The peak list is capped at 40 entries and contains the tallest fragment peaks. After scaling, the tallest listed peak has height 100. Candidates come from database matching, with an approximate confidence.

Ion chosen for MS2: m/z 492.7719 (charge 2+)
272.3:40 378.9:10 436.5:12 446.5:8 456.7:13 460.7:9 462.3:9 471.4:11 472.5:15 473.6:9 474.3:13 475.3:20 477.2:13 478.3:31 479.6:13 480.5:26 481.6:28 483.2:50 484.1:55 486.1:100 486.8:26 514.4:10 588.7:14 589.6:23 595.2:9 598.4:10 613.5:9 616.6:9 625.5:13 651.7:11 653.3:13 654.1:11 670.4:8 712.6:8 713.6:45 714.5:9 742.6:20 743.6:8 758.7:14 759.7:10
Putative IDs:
1. LEELIDPR (prob. 0.99)
Modifications: none; Formula: C43H73N11O15; Monoisotopic mass: 983.5288 Da; Precursor mass error: +0.5 ppm; Share of listed intensity explained: 27%; Bond coverage: 5 of 7; From protein: Protein kinase domain-containing protein (SELMODRAFT_145918, D8RCG4); Taxon: Selaginella moellendorffii; Neutral mass: 983.529 Da; Residues whose order the peaks leave open: P7-R8
Annotation: 272.3 is y2 | 436.5 is y7 2+ | 484.1 is prec-H2O 2+ | 598.4 is b5 | 613.5 is y5 | 713.6 is b6 | 714.5 is b6 M+1 | 742.6 is y6 | 743.6 is y6 M+1

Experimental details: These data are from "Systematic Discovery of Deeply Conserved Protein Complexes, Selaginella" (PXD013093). The sample was obtained from Selaginella moellendorffii. Experimental condition: run type: fraction series; material: green tissue; extract: native protein extract, size exclusion chromatography; fraction: SEC fraction 05. Protease for the digest: trypsin. Recorded on Orbitrap Fusion Lumos. Low-resolution MS/MS; allow 0.5 m/z on fragment masses.